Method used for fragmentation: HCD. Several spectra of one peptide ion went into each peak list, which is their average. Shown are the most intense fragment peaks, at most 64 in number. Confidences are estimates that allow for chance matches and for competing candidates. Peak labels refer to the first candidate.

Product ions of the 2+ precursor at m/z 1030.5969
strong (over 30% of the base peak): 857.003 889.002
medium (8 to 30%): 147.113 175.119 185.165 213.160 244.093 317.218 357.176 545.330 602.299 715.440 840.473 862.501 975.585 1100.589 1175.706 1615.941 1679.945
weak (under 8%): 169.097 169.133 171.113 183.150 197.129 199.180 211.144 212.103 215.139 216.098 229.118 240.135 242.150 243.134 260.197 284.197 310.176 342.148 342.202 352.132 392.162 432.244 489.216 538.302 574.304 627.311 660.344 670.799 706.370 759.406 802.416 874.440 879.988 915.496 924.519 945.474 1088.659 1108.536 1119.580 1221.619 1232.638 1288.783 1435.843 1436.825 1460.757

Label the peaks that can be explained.
y1 +K = 147.113 | y2 +I = 260.197 | y3 +G = 317.218 | y4 +D = 432.244 | y5 +L = 545.330 | y7 +GI = 715.440 | y8 +F = 862.501 | y9 +L = 975.585 | y10 +L = 1088.659 | y11 +S = 1175.706 | y12 +I = 1288.783 | y13 +F = 1435.843 | y15 +PM[+15.9949] = 1679.945 | y15 2+ = 840.473 | y16 2+ +P = 889.002 | y17 2+ +A = 924.519 | b2 +VI = 213.160 | b3 +A = 284.197 | y15-CH4SO = 1615.941 | y16-CH4SO 2+ = 857.003 | y16-H2O 2+ = 879.988 | a2 = 185.165 | AP internal = 169.097 | GI internal = 171.113 | LD internal = 229.118 | PPM[+15.9949] internal = 342.148 | ILD internal = 342.202 | PM[+15.9949]F internal = 392.162 | PPM[+15.9949]F internal = 489.216 | PPM[+15.9949]FI internal = 602.299 | y13 iso1 = 1436.825

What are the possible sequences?
VIAPPM[+15.9949]FISLLFGILDGIK (confidence 0.99)

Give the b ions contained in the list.
b2 and b3.